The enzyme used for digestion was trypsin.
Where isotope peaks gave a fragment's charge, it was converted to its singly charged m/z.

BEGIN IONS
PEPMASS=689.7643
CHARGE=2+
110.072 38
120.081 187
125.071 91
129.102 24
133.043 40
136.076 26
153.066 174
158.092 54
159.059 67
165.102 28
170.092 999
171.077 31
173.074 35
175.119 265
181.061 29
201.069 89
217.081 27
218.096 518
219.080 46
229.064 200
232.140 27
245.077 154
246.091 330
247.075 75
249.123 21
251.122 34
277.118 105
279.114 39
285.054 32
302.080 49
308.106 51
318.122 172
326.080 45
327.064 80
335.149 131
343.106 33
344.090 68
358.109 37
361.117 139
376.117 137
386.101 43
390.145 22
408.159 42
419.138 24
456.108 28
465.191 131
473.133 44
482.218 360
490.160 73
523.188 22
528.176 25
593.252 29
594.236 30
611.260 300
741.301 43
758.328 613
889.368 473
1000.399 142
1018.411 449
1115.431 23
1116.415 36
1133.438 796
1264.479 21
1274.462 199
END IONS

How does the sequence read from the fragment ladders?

The uncharged mass of the precursor at m/z 689.7643 (2+) is 1377.514 Da.

From a start of water plus a proton (19.018), the y ions read from the C-terminal end:
y1 175.119: +156.101 = R
y2 335.149: +160.030 = C(+57.02)
y3 482.218: +147.069 = F
y4 611.260: +129.042 = E
y5 758.328: +147.068 = F
y6 889.368: +131.040 = M
y7 1018.411: +129.043 = E
y8 1133.438: +115.027 = D
y9 1264.479: +131.041 = M
Beyond the last y ion, up to the whole peptide (MH+): 114.04 = N

b series from the N-terminal end, starting value H+ (1.007):
b2 246.091: +245.084 = tentatively M + N, order unknown
b3 361.117: +115.026 = D
b4 490.160: +129.043 = E

Sequence matched: NMDEMFEFC[+57.0215]R (theoretical mass 1377.515 Da).

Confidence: very strong
Fragment annotation: 175.119 (y_1) | 335.149 (y_2) | 482.218 (y_3) | 611.260 (y_4) | 758.328 (y_5) | 889.368 (y_6) | 1018.411 (y_7) | 1133.438 (y_8) | 1264.479 (y_9) | 246.091 (b_2) | 361.117 (b_3) | 490.160 (b_4) | 158.092 (y_1-NH3) | 318.122 (y_2-NH3) | 465.191 (y_3-NH3) | 593.252 (y_4-H2O) | 594.236 (y_4-NH3) | 741.301 (y_5-NH3) | 1000.399 (y_7-H2O) | 1115.431 (y_8-H2O) | 1116.415 (y_8-NH3) | 229.064 (b_2-NH3) | 343.106 (b_3-H2O) | 344.090 (b_3-NH3) | 473.133 (b_4-NH3) | 218.096 (a_2) | 217.081 (internal DE-CO) | 219.080 (internal MD-CO) | 245.077 (internal DE) | 247.075 (internal MD) | 249.123 (internal FE-CO) | 251.122 (internal MF-CO) | 277.118 (internal FE) | 279.114 (internal MF) | 308.106 (internal FC[+57.0215]) | 358.109 (internal MDE-H2O) | 376.117 (internal MDE) | 390.145 (internal EMF-H2O) | 408.159 (internal EMF) | 523.188 (internal DEMF) | 120.081 (F immonium) | 133.043 (C(cam) immonium)